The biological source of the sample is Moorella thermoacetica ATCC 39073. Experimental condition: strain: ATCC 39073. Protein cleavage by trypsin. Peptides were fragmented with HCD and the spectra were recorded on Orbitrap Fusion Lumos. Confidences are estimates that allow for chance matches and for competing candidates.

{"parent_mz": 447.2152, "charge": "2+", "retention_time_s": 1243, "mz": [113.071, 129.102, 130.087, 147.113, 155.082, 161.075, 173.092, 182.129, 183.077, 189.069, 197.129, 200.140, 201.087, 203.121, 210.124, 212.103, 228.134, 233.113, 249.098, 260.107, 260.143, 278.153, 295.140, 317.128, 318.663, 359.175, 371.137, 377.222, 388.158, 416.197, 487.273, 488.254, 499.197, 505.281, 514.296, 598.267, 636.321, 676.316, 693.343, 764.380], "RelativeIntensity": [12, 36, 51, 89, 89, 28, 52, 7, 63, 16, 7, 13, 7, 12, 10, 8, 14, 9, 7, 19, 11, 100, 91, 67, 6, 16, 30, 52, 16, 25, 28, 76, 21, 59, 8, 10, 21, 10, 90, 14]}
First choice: EAGMQVMK (almost certain, 99%)
Modified residues: none
Chemical formula: C36H64N10O12S2
Precursor mass error: +1.3 ppm
Measured neutral mass: 892.416 Da
Order not shown by the fragments: none
Peak assignments: 278.153 y2, 693.343 y6, 147.113 y1, 488.254 y4-17, 317.128 int GMQ, 183.077 b2-18, 505.281 y4, 377.222 y3, 173.092 a2, 130.087 y1-17, 129.102 y1-18, 371.137 b4-18, 161.075 int GM-28, 487.273 y4-18, 416.197 int GMQV, 636.321 y5, 499.197 b5-18, 260.107 int MQ, 359.175 int MQV, 189.069 int GM, 228.134 int QV, 764.380 y7, 200.140 int QV-28, 260.143 y2-18, 598.267 b6-18, 676.316 y6-17, 201.087 b2, 318.663 y5^2+